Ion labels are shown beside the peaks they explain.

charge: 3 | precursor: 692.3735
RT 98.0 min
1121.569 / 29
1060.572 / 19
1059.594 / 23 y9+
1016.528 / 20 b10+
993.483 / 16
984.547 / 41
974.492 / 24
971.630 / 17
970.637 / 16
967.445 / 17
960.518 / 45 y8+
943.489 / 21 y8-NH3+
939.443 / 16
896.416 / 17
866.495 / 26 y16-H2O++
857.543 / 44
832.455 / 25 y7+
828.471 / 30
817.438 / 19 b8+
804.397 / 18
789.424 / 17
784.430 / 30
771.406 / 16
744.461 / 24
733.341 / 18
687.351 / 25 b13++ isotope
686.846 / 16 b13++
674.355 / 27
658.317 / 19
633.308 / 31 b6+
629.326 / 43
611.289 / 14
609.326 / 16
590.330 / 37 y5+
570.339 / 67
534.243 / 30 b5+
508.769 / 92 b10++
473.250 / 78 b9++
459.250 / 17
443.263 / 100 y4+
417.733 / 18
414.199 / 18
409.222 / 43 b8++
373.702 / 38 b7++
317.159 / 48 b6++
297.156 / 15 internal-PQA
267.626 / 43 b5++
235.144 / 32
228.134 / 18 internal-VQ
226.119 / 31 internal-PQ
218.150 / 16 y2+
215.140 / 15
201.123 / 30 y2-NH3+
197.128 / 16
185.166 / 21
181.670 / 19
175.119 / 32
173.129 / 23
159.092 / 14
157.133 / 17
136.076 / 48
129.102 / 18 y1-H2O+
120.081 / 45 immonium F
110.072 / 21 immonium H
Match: HSTAHVLAQAVQELFPQAK (0.99)
Modified residues: none
Formula: C93H147N27O27
Calculated mass: 2074.0960 Da
Explained intensity: 52%
Backbone bonds with an ion: 12 of 18
From protein: Threonine--tRNA ligase (thrS, P9WFT5)
Location: 86-104
Species: Mycobacterium tuberculosis
Precursor neutral mass: 2074.099 Da
Order not shown by the fragments: H1-H5, P16-Q17, A18-K19

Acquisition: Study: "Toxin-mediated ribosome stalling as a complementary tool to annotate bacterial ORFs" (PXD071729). The sample comes from Mycobacterium tuberculosis H37Rv. The study uses induction of the ribosome-stalling toxin VapC4 in Mycobacterium tuberculosis to find newly synthesized proteins and help annotate open reading frames. A vapC4 expression plasmid was induced (or not) with anhydrotetracycline in a parental strain and a vapBC4 deletion strain, and nascent proteins were labelled and enriched. Digestion protease: trypsin. Acquisition instrument: Orbitrap Eclipse.